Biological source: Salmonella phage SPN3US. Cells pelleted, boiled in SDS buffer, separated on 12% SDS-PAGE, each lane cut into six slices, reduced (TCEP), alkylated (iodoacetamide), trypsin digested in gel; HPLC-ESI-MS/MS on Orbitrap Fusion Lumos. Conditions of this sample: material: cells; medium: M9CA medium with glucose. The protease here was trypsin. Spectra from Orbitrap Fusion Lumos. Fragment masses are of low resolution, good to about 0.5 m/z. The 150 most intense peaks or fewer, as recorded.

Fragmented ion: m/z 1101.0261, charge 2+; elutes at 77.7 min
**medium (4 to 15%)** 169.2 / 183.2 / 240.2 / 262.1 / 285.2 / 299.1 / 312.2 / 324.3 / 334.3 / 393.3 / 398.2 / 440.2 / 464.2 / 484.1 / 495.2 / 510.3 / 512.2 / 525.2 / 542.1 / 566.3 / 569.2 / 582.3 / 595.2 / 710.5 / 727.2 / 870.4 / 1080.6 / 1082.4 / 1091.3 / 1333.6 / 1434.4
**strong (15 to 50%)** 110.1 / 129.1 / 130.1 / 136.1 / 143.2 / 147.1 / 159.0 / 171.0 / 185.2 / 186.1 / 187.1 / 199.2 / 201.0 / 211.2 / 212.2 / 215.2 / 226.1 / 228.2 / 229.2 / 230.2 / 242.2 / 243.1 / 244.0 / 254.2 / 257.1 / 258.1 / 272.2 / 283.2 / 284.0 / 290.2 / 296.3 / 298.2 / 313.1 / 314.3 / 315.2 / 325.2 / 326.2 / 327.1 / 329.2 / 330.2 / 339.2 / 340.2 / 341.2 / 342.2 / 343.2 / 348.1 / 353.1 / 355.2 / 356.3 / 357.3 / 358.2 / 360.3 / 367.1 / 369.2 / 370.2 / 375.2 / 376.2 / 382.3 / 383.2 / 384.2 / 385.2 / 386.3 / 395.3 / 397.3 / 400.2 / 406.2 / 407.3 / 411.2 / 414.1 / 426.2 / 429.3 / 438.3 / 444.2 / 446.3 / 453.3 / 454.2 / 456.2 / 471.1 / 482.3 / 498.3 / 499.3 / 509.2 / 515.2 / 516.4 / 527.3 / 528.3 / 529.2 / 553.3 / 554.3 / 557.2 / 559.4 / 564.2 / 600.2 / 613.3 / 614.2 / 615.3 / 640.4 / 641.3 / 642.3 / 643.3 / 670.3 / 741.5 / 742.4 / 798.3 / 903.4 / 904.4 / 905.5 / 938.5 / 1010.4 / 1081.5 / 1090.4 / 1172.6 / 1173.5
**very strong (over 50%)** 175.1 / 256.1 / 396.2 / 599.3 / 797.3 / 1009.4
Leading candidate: AALISALQTC(+57.02)YPDC(+57.02)AIYDR, near certain, 99%
Modified residues: carbamidomethylation on C10 and carbamidomethylation on C14
Elemental formula: C95H149N25O31S2
Bonds covered: 13 of 18
Order not fixed by the main ion series: Q8-C10, P12-D13, C14-A15
Identified fragments:
175.1 → y(1)
256.1 → b(3)
1009.4 → y(8)
797.3 → y(6)
527.3 → b(6)
453.3 → y(3)
509.2 → b(6)-H2O
369.2 → b(4)
499.3 → a(6)
1172.6 → y(9)
456.2 → b(5)
136.1 → imm Y
640.4 → b(7)
438.3 → b(5)-H2O
143.2 → b(2)
528.3 → b(6) M+1
228.2 → a(3)
454.2 → y(3) M+1
290.2 → y(2)
510.3 → b(6)-H2O M+1
566.3 → y(4)